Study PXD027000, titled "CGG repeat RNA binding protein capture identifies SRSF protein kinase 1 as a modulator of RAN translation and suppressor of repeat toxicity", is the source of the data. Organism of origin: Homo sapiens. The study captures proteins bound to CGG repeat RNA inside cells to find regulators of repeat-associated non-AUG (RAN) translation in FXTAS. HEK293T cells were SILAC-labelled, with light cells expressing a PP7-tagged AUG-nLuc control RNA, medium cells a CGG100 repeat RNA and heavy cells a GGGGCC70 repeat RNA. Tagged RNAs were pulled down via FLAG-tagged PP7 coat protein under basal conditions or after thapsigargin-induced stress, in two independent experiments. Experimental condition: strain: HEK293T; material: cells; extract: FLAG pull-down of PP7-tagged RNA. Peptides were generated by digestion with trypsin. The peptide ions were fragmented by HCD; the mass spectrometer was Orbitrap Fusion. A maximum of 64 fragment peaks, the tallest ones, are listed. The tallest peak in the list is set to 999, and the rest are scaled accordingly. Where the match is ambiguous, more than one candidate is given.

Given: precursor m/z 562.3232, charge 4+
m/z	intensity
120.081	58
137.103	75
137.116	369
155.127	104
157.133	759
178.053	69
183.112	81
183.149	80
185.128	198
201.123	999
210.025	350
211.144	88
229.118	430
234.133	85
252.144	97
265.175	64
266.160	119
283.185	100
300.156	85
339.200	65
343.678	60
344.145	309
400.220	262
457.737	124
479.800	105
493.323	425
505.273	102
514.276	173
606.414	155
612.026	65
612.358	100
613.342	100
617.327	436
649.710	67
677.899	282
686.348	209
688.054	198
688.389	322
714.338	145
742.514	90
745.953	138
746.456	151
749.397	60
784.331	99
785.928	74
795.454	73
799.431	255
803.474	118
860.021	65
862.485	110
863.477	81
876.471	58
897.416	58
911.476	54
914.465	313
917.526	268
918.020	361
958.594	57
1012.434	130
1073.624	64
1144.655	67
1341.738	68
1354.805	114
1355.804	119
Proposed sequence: ALDIDLDK[Label:13C(6)15N(2)]PLADSEK[Label:13C(6)15N(2)]LPIQK[Label:13C(6)15N(2)] - almost certain
Modifications: a heavy SILAC label on K8, a heavy SILAC label on K15 and a heavy SILAC label on K20 | Formula: C81[13C]18H168N18[15N]6O33 | Precursor error: +0.2 ppm | Backbone bonds with an ion: 15 of 19 | Protein match: AP-3 complex subunit delta-1 (AP3D1, O14617) | Position in protein: 801-820 | Precursor neutral mass: 2245.264 Da | Order taken from the database: A1-L2, P9-L10, S13-E14, P17-I18
Annotated peaks:
155.127 → y1
283.185 → y2
493.323 → y4
606.414 → y5
742.514 → y6
958.594 → y8
479.800 → y8²⁺
1073.624 → y9
1144.655 → y10
1354.805 → y12
677.899 → y12²⁺
745.953 → y13²⁺
803.474 → y14²⁺
860.021 → y15²⁺
917.526 → y16²⁺
612.026 → y16³⁺
649.710 → y17³⁺
688.054 → y18³⁺
185.128 → b2
300.156 → b3
137.116 → y1-H2O
265.175 → y2-H2O
266.160 → y2-NH3
157.133 → a2
344.145 → internal DID
612.358 → y16³⁺ iso1
688.389 → y18³⁺ iso1
746.456 → y13²⁺ iso1
918.020 → y16²⁺ iso1
1355.804 → y12 iso1